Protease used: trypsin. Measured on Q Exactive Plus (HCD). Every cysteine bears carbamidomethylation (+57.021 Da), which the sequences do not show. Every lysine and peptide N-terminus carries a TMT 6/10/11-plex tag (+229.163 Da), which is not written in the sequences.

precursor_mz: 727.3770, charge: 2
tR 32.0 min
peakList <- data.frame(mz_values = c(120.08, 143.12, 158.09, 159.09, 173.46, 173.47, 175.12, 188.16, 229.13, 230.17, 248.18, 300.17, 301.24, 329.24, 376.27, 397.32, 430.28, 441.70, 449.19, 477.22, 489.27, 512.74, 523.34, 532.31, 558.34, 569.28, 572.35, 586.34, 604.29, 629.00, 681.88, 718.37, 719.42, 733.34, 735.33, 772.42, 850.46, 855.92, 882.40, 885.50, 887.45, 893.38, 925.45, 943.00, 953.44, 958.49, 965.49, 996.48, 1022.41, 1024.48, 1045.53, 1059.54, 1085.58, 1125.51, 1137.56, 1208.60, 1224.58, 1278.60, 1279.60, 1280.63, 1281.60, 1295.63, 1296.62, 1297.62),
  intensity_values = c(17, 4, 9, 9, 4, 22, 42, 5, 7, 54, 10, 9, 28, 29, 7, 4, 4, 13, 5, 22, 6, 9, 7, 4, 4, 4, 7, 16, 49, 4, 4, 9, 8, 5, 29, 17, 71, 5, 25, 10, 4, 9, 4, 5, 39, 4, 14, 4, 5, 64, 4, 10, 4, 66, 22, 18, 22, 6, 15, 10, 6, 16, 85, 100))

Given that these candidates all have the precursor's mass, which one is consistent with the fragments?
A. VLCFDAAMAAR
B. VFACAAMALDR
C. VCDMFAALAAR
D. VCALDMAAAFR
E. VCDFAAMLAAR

Result: C, VCDMFAALAAR. Matched b and y ions stand at 5 for A, 3 for B, 16 for C, 5 for D and 11 for E.

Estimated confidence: 99%
Assignments: 120.08 -> immonium F, 158.09 -> y1-NH3+, 175.12 -> y1+, 229.13 -> y2-NH3+, 230.17 -> whole tag, 300.17 -> y3-NH3+, 301.24 -> a1+, 329.24 -> b1+, 430.28 -> y4+, 489.27 -> b2+, 572.35 -> y6+, 604.29 -> b3+, 718.37 -> parent-H2O++, 719.42 -> y7+, 735.33 -> b4+, 850.46 -> y8+, 882.40 -> b5+, 925.45 -> a6+, 953.44 -> b6+, 965.49 -> y9+, 996.48 -> a7+, 1024.48 -> b7+, 1125.51 -> y10+, 1137.56 -> b8+, 1208.60 -> b9+